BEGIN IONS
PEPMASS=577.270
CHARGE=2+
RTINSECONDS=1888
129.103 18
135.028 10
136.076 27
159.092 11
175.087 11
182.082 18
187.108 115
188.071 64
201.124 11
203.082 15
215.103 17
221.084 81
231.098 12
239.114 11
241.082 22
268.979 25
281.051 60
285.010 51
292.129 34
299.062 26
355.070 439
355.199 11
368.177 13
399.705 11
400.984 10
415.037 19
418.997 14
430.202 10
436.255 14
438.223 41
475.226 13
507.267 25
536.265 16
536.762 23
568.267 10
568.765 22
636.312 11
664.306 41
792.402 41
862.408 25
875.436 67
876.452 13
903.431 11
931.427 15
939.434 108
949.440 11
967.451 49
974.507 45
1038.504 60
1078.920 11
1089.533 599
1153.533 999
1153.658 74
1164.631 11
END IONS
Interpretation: DVM[Oxidation]KRSESW (highly likely, 90%)
Mods: oxidation on M3; Theoretical neutral mass: 1152.5234 Da; Matched intensity: 46%; Bonds covered: 6 of 8; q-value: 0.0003; Protein match: E3 ubiquitin-protein ligase TRIM22 (TRIM22, Q8IYM9); Location: 254-262; Protein's organism: Homo sapiens; Residues whose order the peaks leave open: R5-E7
Identified fragments: W immonium = 159.092; a2 = 187.108; b2 = 215.103; y2 = 292.129; b8^2 = 475.226; precursor-H2O^2 = 568.267; y5 = 664.306; y6 = 792.402; b7 = 862.408; y7-CH4SO = 875.436; b8-H2O = 931.427; y7 = 939.434; b8 = 949.440; y8-CH4SO = 974.507; y8 = 1038.504; precursor = 1153.533

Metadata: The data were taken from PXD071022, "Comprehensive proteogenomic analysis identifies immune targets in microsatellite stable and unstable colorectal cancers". Organism of origin: Homo sapiens. Conditions of this sample: material: primary tumor tissue (large intestine); clinical group: colorectal adenocarcinoma; extract: HLA class I peptides (W6/32 immunoprecipitation). Note that the peptides were measured with no protease digestion. Instrument | Orbitrap Ascend.